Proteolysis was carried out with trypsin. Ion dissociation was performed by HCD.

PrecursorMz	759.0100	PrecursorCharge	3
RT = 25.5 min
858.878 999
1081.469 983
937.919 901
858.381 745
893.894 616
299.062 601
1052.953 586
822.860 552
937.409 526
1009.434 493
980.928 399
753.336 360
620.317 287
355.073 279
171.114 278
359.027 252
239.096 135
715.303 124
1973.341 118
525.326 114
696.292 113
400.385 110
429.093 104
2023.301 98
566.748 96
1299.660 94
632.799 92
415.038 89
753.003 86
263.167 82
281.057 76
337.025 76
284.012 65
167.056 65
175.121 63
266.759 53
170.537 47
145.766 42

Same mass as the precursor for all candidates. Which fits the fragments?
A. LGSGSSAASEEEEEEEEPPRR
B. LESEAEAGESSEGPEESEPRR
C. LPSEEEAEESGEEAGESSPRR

Choice A (LGSGSSAASEEEEEEEEPPRR). The b and y ions that match come to 12 for A, 2 for B and 2 for C.

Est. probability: 99%
Labelled peaks: 175.121 y1 | 525.326 y4 | 263.167 y4²⁺ | 822.860 y13²⁺ | 858.381 y14²⁺ | 893.894 y15²⁺ | 937.409 y16²⁺ | 980.928 y17²⁺ | 1009.434 y18²⁺ | 1052.953 y19²⁺ | 1081.469 y20²⁺ | 171.114 b2 | 753.003 prec-H2O³⁺ | 753.336 prec-NH3³⁺ | 858.878 y14²⁺ M+1 | 937.919 y16²⁺ M+1